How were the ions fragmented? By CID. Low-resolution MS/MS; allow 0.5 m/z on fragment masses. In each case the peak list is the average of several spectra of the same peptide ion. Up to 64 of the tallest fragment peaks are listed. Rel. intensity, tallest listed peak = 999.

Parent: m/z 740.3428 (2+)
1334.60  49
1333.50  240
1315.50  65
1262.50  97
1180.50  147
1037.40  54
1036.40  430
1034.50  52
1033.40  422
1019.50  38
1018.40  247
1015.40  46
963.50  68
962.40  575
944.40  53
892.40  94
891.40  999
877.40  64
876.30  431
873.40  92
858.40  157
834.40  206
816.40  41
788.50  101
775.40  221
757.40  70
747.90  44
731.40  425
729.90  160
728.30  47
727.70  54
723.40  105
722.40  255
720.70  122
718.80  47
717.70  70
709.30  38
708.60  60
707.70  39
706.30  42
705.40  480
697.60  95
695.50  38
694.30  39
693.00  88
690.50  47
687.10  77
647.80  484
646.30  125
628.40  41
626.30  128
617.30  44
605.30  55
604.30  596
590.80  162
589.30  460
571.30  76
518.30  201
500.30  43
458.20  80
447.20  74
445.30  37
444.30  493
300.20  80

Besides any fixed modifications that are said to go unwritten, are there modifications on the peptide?
The answer is yes: carbamidomethylation on C10.

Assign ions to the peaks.
b3 = 300.20; y4 = 444.30; y4 isotope = 445.30; b4 = 447.20; b5-H2O = 500.30; b5 = 518.30; b6-H2O = 571.30; b6 = 589.30; y11++ = 590.80; y5 = 604.30; y5 isotope = 605.30; y12-H2O++ = 617.30; y12++ = 626.30; b7-H2O = 628.40; b7 = 646.30; y6 = 705.40; y6 isotope = 706.30; parent-H2O++ = 731.40; b8-H2O = 757.40; b8 = 775.40; y7-H2O = 816.40; y7 = 834.40; b9-H2O = 858.40; y8-H2O = 873.40; b9 = 876.30; b9 isotope = 877.40; y8 = 891.40; y8 isotope = 892.40; y9-H2O = 944.40; y9 = 962.40; y9 isotope = 963.50; y10-H2O = 1015.40; b10-H2O = 1018.40; b10-H2O isotope = 1019.50; y10 = 1033.40; y10 isotope = 1034.50; b10 = 1036.40; b10 isotope = 1037.40; y11 = 1180.50; b12 = 1262.50; b13-H2O = 1315.50; b13 = 1333.50; b13 isotope = 1334.60

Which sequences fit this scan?
DLAFAAGETC(+57.02)PEAK
Confidence in the match: 99%